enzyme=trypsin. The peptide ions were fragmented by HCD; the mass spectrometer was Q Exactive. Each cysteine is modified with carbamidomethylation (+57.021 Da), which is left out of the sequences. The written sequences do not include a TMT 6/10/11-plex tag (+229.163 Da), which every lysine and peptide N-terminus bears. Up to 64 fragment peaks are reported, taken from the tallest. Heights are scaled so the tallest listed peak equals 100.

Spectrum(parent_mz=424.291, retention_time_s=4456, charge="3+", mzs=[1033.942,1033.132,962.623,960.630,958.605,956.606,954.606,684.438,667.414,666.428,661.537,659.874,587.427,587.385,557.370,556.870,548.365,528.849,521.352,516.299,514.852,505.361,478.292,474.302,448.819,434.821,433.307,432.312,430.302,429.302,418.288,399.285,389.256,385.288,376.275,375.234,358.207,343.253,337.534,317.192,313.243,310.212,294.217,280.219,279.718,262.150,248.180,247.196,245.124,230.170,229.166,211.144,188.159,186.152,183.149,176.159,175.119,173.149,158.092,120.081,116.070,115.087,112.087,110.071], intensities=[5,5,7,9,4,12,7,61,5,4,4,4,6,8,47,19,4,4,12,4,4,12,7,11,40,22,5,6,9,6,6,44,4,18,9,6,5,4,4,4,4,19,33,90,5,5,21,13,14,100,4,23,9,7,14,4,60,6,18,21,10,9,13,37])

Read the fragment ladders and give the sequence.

The neutral mass calculated from the precursor m/z 424.291 and charge 3+ is 1269.851 Da.

y ions in order from the C-terminus, measured from water plus a proton (19.018):
y1 175.119: +156.101 = R
y2 262.150: +87.031 = S
y3 375.234: +113.084 = L/I
y4 474.302: +99.068 = V
y5 587.385: +113.083 = L/I
y6 684.438: +97.053 = P
The gap from the last y ion to the whole peptide (MH+) is 586.42, which corresponds to K(+229.16) with the terminal +229.16

The match is the peptide KPLVLSR. Its calculated mass is 1269.854 Da. The mass differences alone cannot distinguish L from I.

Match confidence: 99%
Fragment annotation: 230.170 (intact tag); 684.438 (y6+); 175.119 (y1+); 399.285 (b3++); 448.819 (b4++); 294.217 (b1++); 310.212 (int(PLV)); 158.092 (y1-NH3+); 245.124 (y2-NH3+); 112.087 (imm R-NH3); 505.361 (b5++); 474.302 (y4+); 587.385 (y5+); 418.288 (precursor-H2O+++); 375.234 (y3+); 587.427 (b1+); 262.150 (y2+); 358.207 (y3-NH3+); 667.414 (y6-NH3+); 666.428 (y6-H2O+)